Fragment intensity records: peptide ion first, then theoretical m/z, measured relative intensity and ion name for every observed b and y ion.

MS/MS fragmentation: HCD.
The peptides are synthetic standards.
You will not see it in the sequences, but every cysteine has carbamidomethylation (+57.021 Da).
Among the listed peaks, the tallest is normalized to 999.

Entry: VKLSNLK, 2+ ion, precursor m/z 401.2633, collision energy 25
147.113 ... 40 <y1>
228.171 ... 120 <b2>
260.197 ... 20 <y2>
341.255 ... 30 <b3>
351.729 ... 390 <y6^2>
374.240 ... 20 <y3>
461.272 ... 130 <y4>
574.356 ... 999 <y5>
655.414 ... 20 <b6>
702.451 ... 170 <y6>

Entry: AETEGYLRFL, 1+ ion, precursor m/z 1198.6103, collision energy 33
201.087 ... 51 <b2>
279.170 ... 64 <y2>
302.135 ... 77 <b3>
435.271 ... 128 <y3>
488.199 ... 102 <b5>
548.355 ... 90 <y4>
651.262 ... 205 <b6>
764.346 ... 64 <b7>
768.440 ... 999 <y6>
897.483 ... 115 <y7>
920.447 ... 410 <b8>
998.531 ... 704 <y8>
1067.516 ... 77 <b9>

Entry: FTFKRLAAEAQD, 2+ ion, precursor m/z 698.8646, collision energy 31
134.045 ... 80 <y1>
249.123 ... 460 <b2>
262.103 ... 749 <y2>
333.140 ... 350 <y3>
432.758 ... 60 <b7^2>
462.183 ... 90 <y4>
468.277 ... 90 <b8^2>
501.272 ... 60 <y9^2>
524.287 ... 80 <b4>
532.798 ... 649 <b9^2>
533.220 ... 80 <y5>
568.317 ... 789 <b10^2>
574.807 ... 260 <y10^2>
604.257 ... 30 <y6>
625.330 ... 170 <y11^2>
632.346 ... 999 <b11^2>
680.388 ... 180 <b5>
793.472 ... 140 <b6>
864.509 ... 500 <b7>
873.442 ... 190 <y8>
935.546 ... 390 <b8>
1001.537 ... 130 <y9>
1064.589 ... 809 <b9>
1135.626 ... 829 <b10>
1148.606 ... 250 <y10>
1249.654 ... 30 <y11>

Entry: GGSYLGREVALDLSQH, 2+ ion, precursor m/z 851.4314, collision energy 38
156.077 ... 999 <y1>
202.082 ... 20 <b3>
284.135 ... 40 <y2>
365.146 ... 20 <b4>
371.167 ... 90 <y3>
478.230 ... 30 <b5>
484.251 ... 50 <y4>
495.754 ... 10 <b10^2>
599.278 ... 20 <y5>
691.352 ... 40 <b7>
712.362 ... 10 <y6>
820.395 ... 60 <b8>
919.463 ... 50 <b9>
990.500 ... 100 <b10>
1103.584 ... 50 <b11>
1218.611 ... 589 <b12>
1331.695 ... 30 <b13>
1418.727 ... 60 <b14>
1500.781 ... 20 <y13>
1546.786 ... 60 <b15>

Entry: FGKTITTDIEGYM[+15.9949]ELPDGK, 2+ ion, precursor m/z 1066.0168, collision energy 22
204.134 ... 210 <y2>
333.192 ... 190 <b3>
416.214 ... 999 <y4>
434.240 ... 150 <b4>
529.298 ... 280 <y5>
547.324 ... 260 <b5>
648.372 ... 140 <b6>
658.341 ... 60 <y6>
749.419 ... 90 <b7>
805.376 ... 100 <y7>
864.446 ... 210 <b8>
963.972 ... 110 <y17^2>
968.439 ... 70 <y8>
977.530 ... 130 <b9>
992.483 ... 60 <y18^2>
1025.461 ... 370 <y9>
1106.573 ... 180 <b10>
1154.503 ... 180 <y10>
1267.588 ... 190 <y11>
1326.658 ... 100 <b12>
1382.614 ... 170 <y12>
1483.662 ... 180 <y13>
1584.710 ... 310 <y14>
1602.736 ... 80 <b14>
1697.794 ... 90 <y15>
1715.820 ... 490 <b15>
1798.842 ... 110 <y16>
1927.899 ... 110 <b17>